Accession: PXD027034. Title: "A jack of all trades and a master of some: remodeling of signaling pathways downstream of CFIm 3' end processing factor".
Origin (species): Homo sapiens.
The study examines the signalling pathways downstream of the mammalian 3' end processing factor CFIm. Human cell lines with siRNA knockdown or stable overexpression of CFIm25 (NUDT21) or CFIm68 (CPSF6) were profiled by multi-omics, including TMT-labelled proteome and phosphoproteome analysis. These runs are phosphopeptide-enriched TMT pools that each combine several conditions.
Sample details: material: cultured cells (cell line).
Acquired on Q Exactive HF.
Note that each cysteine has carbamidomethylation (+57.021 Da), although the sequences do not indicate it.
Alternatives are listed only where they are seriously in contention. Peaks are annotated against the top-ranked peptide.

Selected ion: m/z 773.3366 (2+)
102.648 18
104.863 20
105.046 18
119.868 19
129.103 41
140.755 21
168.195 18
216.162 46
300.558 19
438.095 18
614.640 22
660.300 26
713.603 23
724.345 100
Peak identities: nothing assigned
Best hit: unidentified
Measured neutral mass: 1544.659 Da